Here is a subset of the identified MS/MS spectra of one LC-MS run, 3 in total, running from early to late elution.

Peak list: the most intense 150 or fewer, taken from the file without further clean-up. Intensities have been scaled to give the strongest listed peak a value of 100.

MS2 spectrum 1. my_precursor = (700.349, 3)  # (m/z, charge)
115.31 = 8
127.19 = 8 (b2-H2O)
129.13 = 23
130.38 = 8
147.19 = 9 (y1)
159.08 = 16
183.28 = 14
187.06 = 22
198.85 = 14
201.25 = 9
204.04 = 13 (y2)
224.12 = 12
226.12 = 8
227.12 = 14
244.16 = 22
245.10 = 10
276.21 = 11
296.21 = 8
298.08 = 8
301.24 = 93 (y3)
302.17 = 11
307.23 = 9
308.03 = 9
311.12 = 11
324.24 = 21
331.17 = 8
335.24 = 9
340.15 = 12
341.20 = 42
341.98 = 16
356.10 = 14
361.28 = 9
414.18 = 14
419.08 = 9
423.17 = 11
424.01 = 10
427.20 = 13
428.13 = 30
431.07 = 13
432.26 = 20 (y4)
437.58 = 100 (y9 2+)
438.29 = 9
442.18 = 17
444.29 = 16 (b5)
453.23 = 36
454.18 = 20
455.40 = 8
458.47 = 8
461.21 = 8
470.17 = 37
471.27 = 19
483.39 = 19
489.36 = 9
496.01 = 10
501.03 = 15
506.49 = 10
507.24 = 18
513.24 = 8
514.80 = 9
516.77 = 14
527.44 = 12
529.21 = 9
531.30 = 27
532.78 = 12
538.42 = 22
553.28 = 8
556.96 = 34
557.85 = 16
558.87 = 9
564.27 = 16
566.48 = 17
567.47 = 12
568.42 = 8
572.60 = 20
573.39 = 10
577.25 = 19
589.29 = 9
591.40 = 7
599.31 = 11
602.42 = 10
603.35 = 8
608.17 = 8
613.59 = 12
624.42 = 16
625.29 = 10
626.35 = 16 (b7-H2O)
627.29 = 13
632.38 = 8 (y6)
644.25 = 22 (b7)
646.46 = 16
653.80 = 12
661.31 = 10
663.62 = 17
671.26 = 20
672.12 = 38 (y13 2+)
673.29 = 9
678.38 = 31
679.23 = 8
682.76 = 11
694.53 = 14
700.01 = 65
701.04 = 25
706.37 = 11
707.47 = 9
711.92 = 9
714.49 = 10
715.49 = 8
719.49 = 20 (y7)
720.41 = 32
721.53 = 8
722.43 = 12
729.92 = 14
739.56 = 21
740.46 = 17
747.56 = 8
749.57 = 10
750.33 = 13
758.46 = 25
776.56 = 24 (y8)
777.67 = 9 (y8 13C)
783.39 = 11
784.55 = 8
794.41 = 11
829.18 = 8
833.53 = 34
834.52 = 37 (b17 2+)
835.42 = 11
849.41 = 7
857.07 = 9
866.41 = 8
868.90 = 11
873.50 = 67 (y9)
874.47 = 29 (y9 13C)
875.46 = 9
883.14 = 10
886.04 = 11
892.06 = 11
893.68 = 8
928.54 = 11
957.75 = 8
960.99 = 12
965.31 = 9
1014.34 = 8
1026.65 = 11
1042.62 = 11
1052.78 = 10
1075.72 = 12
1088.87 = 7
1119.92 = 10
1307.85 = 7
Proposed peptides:
1. SGLGELSLPENEPGSSIMPGK (confidence 99%)
Chemical formula: C89H147N23O33S | Intensity explained: 22%

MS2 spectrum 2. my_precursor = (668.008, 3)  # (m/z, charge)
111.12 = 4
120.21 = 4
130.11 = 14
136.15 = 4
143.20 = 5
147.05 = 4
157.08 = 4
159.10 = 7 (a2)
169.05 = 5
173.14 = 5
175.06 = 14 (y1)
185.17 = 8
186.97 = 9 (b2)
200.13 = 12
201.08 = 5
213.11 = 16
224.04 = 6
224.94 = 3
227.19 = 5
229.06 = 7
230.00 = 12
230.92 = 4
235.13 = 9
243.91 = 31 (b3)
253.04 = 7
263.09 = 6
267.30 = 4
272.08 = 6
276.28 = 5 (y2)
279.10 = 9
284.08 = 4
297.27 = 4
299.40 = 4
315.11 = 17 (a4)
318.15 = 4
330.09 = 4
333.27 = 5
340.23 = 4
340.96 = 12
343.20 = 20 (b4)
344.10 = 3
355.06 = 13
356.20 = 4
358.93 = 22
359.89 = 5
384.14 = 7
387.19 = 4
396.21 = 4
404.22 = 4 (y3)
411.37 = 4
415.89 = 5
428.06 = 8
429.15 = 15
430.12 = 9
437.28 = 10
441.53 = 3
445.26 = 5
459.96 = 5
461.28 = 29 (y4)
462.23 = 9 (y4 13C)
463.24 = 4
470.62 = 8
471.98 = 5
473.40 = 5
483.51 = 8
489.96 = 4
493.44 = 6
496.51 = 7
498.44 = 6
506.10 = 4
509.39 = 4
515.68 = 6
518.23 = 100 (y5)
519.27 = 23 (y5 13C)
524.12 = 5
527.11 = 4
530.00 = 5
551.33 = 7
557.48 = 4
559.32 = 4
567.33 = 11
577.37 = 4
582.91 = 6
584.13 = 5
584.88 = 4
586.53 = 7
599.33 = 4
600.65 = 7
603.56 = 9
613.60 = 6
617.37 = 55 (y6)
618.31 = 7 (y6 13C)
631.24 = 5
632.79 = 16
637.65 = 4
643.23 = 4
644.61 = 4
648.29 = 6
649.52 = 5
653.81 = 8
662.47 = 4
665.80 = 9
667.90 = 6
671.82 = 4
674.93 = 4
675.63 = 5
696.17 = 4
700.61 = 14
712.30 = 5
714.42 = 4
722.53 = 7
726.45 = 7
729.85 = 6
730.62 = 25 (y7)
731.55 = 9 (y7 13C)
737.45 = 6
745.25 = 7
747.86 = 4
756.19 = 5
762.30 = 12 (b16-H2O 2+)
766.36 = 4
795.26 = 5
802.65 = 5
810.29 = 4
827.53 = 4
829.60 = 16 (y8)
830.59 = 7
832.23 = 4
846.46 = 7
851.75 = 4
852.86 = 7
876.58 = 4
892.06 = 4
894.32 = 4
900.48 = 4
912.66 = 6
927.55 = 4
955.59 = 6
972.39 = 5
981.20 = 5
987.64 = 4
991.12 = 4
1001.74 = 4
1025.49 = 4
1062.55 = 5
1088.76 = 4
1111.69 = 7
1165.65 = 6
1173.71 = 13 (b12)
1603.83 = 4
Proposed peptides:
1. DAGVSASEIDEVVLVGGQTR (confidence 99%)
Chemical formula: C83H140N24O33 | Intensity explained: 34%

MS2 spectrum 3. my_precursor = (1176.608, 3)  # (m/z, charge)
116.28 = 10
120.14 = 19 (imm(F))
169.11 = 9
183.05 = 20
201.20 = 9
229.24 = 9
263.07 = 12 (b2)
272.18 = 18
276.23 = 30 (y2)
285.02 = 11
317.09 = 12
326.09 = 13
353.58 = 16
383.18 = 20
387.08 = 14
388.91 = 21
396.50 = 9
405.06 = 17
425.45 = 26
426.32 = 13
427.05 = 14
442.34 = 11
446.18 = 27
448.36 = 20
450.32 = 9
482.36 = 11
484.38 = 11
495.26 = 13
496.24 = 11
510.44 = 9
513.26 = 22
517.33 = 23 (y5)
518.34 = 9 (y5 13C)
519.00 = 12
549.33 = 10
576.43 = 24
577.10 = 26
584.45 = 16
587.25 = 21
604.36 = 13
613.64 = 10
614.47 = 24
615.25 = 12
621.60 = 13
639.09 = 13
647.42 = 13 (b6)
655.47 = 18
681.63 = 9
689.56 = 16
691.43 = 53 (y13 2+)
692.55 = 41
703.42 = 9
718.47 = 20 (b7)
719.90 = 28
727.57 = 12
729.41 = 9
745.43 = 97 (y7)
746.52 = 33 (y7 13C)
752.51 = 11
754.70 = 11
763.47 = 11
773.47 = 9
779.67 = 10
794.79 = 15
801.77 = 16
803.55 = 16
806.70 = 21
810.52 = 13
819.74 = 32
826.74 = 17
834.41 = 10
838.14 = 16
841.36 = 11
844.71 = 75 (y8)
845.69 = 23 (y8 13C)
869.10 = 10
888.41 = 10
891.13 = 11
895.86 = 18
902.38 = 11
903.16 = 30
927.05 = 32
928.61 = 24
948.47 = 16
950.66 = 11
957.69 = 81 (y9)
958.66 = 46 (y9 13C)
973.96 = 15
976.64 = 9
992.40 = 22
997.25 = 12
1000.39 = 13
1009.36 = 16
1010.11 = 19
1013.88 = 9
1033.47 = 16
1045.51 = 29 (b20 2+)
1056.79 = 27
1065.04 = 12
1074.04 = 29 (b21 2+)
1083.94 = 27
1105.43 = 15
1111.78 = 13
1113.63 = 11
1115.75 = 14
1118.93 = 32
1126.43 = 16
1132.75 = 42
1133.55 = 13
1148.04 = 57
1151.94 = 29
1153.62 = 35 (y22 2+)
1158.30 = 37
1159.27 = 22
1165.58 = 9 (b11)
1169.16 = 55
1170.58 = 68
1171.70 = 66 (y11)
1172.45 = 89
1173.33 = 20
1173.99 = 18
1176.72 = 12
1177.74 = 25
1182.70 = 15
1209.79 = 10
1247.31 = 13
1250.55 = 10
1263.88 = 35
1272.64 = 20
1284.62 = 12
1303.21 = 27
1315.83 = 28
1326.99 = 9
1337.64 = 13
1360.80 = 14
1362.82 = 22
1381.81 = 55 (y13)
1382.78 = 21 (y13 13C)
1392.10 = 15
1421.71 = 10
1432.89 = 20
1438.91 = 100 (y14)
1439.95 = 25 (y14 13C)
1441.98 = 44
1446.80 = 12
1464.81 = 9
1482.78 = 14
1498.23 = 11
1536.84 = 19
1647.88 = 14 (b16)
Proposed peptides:
1. FDVGDLASC(cam)EAGIKAIEAELGPIDVLVNNAGITR (confidence 90%)
Chemical formula: C153H251N41O52S | Intensity explained: 29%

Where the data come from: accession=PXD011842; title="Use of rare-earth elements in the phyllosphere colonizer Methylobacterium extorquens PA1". Sample origin: Methylorubrum extorquens PA1. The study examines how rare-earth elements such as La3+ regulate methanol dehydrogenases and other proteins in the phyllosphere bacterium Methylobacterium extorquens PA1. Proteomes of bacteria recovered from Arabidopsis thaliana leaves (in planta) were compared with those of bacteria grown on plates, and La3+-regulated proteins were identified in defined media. Conditions of this sample: strain: PA1; material: bacterial cells. The protein sample was treated with trypsin for digestion. MS2 spectra: HCD, acquired on Orbitrap Fusion. MS2 resolution: low (0.5 m/z tolerance).